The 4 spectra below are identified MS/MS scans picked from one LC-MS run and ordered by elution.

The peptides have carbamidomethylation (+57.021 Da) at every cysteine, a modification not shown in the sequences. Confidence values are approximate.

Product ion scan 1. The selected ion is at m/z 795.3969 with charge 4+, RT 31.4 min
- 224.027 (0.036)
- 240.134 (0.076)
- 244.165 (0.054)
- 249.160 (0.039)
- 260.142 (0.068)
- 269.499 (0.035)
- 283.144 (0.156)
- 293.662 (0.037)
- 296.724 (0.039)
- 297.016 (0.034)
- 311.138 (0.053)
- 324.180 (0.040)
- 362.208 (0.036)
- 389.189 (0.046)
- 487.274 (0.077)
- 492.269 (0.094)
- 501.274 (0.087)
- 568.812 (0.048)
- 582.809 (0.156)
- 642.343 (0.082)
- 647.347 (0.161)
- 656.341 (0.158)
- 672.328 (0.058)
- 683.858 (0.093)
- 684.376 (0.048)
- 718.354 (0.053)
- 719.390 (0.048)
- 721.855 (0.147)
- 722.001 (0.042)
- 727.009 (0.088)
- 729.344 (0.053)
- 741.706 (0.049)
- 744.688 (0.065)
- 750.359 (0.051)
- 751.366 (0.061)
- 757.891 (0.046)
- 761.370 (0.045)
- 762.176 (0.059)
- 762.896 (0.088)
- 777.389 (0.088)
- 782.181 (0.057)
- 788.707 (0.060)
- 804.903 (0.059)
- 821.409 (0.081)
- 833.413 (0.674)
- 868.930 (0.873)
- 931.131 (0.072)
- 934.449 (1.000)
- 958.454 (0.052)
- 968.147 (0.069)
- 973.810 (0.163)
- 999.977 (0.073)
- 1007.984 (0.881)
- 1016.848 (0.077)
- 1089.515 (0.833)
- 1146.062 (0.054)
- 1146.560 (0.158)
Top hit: MKEKQDKIYFMAGSSRKEAESSPFVER 0.90
Modified residues: none
Bonds covered: 11 of 26
Precursor neutral mass: 3177.558 Da
Residues the ladder does not order: M1-K2, K4-K7, S14-E20, P23-R27
Interpreted peaks: 260.142: b2; 283.144: int. YF-CO; 311.138: int. YF; 324.180: y5++; 389.189: b3; 492.269: b8-H2O++; 501.274: b8++; 582.809: b9++; 647.347: y5; 656.341: b10++; 672.328: y18+++; 721.855: b11++; 777.389: b13-NH3++; 804.903: y14++; 821.409: y7; 833.413: y15++; 868.930: y16++; 934.449: y17++; 973.810: y25+++; 1007.984: y18++; 1089.515: y19++; 1146.062: y20++

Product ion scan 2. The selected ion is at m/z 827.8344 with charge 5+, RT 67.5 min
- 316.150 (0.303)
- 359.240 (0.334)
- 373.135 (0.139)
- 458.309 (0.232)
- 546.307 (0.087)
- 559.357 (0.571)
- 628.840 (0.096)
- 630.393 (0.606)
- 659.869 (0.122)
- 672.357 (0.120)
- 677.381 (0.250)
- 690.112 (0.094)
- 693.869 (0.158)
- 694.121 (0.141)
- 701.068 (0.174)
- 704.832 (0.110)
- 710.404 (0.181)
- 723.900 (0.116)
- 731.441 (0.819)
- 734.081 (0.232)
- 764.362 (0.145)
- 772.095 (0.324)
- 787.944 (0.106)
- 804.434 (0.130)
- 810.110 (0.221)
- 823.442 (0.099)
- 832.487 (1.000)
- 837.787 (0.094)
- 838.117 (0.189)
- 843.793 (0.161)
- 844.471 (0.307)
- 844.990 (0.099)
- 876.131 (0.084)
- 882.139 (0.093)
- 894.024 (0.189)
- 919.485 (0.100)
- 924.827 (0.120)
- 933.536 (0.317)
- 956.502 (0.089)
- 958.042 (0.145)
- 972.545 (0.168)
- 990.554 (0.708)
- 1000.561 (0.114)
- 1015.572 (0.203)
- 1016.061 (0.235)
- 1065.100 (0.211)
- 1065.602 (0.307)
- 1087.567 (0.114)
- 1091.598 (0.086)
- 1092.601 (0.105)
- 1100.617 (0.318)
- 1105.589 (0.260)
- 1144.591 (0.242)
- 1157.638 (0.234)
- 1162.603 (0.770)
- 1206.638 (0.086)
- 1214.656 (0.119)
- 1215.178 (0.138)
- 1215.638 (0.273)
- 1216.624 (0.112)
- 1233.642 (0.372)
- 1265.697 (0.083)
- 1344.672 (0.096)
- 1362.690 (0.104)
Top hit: SIDLKDKYKNIGAKLVQDVANNTNEEAGDGTTTATVLAR isolated at M+1 0.85
Modified residues: none
Bonds covered: 25 of 38
Precursor neutral mass: 4134.136 Da (M+1 peak)
Residues the ladder does not order: S1-D3, L4-D6, K7-K9, N10-I11, G12-A13, L15-V16, Q17-D18, N24-E25, L37-R39
Interpreted peaks: 316.150: b3; 359.240: y3; 373.135: int. NEE; 458.309: y4; 546.307: b9++; 559.357: y5; 630.393: y6; 659.869: b11++; 672.357: b6; 677.381: b18+++; 710.404: b19+++; 723.900: b13++; 731.441: y7; 734.081: b20+++; 772.095: b21+++; 787.944: b14++; 810.110: b22+++; 832.487: y8; 843.793: b23+++; 894.024: b16++; 924.827: b25+++; 933.536: y9; 972.545: y10-H2O; 990.554: y10; 1015.572: b18++; 1065.100: b19++; 1065.602: b19++ iso1; 1087.567: y11-H2O; 1091.598: b9; 1092.601: b9 iso1; 1100.617: b20++; 1105.589: y11; 1144.591: y12-H2O; 1157.638: b21++; 1162.603: y12; 1214.656: b22++; 1215.638: y13-H2O; 1216.624: y13-NH3; 1233.642: y13; 1344.672: y26++; 1362.690: y14

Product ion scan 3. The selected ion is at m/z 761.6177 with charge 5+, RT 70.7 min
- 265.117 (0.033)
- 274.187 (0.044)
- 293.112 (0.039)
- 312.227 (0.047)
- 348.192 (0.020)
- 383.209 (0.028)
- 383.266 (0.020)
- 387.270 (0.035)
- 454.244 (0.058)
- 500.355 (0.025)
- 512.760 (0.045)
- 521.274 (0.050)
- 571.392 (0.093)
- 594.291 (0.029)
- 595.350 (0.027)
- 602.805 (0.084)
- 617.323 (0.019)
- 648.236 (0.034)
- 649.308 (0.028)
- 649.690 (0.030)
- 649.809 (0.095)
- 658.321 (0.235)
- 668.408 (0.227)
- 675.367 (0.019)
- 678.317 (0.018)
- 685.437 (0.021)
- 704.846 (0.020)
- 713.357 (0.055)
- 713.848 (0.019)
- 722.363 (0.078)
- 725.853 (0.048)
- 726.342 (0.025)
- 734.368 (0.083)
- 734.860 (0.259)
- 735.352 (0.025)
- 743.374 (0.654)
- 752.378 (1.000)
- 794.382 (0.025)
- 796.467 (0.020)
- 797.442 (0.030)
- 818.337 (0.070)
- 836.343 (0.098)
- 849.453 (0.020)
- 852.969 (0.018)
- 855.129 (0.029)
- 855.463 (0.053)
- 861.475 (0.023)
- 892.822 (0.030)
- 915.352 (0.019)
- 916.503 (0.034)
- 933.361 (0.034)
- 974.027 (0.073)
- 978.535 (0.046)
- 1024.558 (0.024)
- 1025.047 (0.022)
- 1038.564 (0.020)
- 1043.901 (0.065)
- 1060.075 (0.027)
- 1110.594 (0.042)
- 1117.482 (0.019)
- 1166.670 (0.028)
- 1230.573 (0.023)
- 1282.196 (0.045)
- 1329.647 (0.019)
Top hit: VVLAYEPVWAIGTGKTATPQQAQEVHEKLRGWLK 0.90
Modified residues: none
Bonds covered: 14 of 33
Precursor neutral mass: 3803.052 Da
Residues the ladder does not order: V1-L3, Y5-E6, P7-V8, G12-K15, P19-Q20, A22-V25, H26-K34
Interpreted peaks: 312.227: b3; 383.266: b4; 649.690: y16+++; 675.367: b6; 797.442: y13++; 852.969: y14-NH3++; 855.129: y23+++; 855.463: y23+++ iso1; 861.475: y14++; 892.822: y24+++; 916.503: y25+++; 974.027: y16++; 978.535: y26+++; 1024.558: y17++; 1043.901: y28+++; 1060.075: y18++; 1110.594: y19++; 1166.670: y9; 1282.196: y23++

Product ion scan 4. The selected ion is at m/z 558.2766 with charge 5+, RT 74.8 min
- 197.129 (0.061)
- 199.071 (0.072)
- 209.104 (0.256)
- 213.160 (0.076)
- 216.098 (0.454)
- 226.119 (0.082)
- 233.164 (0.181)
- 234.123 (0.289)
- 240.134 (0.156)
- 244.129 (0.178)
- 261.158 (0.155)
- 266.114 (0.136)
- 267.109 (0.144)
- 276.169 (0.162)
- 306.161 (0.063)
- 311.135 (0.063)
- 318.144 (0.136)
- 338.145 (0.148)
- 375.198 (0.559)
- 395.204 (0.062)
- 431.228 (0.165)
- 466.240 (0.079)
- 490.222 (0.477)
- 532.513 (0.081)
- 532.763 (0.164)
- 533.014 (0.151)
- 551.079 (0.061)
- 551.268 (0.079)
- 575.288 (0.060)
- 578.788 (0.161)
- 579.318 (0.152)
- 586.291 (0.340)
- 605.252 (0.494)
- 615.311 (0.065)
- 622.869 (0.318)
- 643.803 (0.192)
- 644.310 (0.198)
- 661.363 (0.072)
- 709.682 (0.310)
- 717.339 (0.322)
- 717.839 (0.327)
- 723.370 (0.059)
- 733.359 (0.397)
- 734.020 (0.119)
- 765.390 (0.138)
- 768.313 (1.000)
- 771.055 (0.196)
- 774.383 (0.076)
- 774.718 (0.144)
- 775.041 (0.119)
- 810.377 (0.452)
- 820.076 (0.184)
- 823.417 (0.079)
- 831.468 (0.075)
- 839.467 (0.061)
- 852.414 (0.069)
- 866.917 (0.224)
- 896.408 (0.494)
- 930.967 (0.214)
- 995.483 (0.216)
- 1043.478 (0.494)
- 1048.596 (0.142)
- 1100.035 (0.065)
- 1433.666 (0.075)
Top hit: (+43.01)-ATNFLAHEKIWFDKFKYDDAER 0.99
Modified residues: carbamylation on the N-terminus
Bonds covered: 18 of 21
Precursor neutral mass: 2786.347 Da
Residues the ladder does not order: A1-T2, A20-R22
Interpreted peaks: 209.104: int. AH; 216.098: b2; 233.164: int. FL-CO; 244.129: int. DK; 261.158: int. FL; 267.109: int. HE; 276.169: int. KF; 338.145: int. AHE; 375.198: y3; 395.204: int. HEK; 466.240: int. AHEK; 490.222: y4; 586.291: y9++; 605.252: y5; 643.803: y10++; 644.310: y10++ iso1; 709.682: y16+++; 717.339: y11++; 717.839: y11++ iso1; 733.359: y17+++; 768.313: y6; 771.055: y18+++; 810.377: y12++; 820.076: y19+++; 866.917: y13++; 896.408: y7; 930.967: y14++; 995.483: y15++; 1043.478: y8; 1433.666: y11

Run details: The origin of the sample is Homo sapiens. The digestion used trypsin. The data were collected using HCD fragmentation.